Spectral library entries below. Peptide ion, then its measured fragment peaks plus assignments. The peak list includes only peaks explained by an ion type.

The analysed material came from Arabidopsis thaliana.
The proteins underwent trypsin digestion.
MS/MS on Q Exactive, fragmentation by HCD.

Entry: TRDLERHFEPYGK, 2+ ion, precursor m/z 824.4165
129.10 75 y1-H2O; 130.09 13 y1-NH3; 136.08 32 immonium Y; 147.11 20 y1
204.13 15 y2; 241.13 21 b2-NH3; 258.16 12 b2; 367.20 10 y3
373.18 40 b3; 446.23 15 b7-NH3^2; 464.25 63 y4; 519.76 10 b8-NH3^2
575.28 9 y5-H2O; 584.28 22 b9-NH3^2; 592.79 52 b9^2; 615.31 29 b5
714.33 11 b11-NH3^2; 722.85 8 b11^2; 740.36 8 y6; 751.36 12 b12^2
771.41 12 b6; 815.41 42 parent-H2O^2; 815.91 100 parent-NH3^2; 877.42 10 y7
1033.53 9 y8; 1034.52 9 y8 isotope; 1038.50 9 b8-NH3; 1167.55 31 b9-NH3
1275.65 17 y10; 1390.66 23 y11
Match probability: 0.99